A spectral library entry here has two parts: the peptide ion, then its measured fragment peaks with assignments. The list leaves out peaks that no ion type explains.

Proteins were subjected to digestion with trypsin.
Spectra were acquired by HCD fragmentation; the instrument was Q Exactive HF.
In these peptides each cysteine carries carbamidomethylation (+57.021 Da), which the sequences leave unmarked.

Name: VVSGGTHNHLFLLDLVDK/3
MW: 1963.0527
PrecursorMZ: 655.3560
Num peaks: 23
110.071 7 imm H
120.080 7 imm F
129.102 10 y1-H2O
130.086 8 y1-NH3
147.112 15 y1
171.148 100 a2
199.143 26 b2
229.117 4 LD internal
233.164 3 LF-CO internal
244.128 3 y2-H2O
261.158 3 LF internal
262.138 29 y2
342.201 5 LLD internal
361.206 10 y3
474.290 10 y4
489.269 3 FLLD internal
589.313 9 y5
702.400 5 y6
815.487 5 y7
874.954 6 y16-NH3++
883.461 24 y16++
962.550 8 y8
1075.636 4 y9
Conf.: 99%